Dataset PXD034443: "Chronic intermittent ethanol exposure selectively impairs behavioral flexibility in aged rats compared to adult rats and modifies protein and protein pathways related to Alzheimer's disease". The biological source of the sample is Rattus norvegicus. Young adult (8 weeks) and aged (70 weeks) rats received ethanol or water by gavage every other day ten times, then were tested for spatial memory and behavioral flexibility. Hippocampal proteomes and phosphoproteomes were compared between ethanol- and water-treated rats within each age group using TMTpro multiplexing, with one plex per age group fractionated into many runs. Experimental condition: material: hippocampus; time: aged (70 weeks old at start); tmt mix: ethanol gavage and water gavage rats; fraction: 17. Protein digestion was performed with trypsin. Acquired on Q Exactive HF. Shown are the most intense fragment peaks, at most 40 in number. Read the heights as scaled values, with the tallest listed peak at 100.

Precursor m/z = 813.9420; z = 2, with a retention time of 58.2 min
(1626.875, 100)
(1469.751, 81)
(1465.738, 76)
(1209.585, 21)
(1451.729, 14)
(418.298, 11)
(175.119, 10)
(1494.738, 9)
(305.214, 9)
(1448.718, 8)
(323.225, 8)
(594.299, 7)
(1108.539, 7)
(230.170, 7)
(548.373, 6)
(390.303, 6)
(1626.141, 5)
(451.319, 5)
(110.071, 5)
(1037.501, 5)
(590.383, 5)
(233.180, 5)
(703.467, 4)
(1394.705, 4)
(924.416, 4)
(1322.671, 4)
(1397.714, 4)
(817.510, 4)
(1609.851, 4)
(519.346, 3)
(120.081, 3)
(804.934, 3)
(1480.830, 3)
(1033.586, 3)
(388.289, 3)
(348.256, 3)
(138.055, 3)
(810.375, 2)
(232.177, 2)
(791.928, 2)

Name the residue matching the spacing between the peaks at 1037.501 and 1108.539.
Taking the difference yields 71.038, in agreement with alanine (A), residue mass 71.037.

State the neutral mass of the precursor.
A neutral mass of 1625.869 Da follows from (m/z − 1.00728) × 2.

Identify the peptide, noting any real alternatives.
[+304.2071]-ITALNSESNFAR
Probability: 0.99
Competing matches: nothing close

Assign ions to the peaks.
- 120.081: imm. F
- 175.119: y_1+
- 305.214: tag ion
- 390.303: a_1+
- 418.298: b_1+
- 519.346: b_2+
- 590.383: b_3+
- 594.299: y_5+
- 703.467: b_4+
- 804.934: precursor-H2O++
- 810.375: y_7+
- 817.510: b_5+
- 924.416: y_8+
- 1033.586: b_7+
- 1037.501: y_9+
- 1108.539: y_10+
- 1209.585: y_11+
- 1626.875: precursor+

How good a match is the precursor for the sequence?
That is an error of -0.2 ppm, since the calculated m/z is 813.9422.

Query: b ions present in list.
b1, b2, b3, b4, b5 and b7.

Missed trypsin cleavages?
The peptide contains none.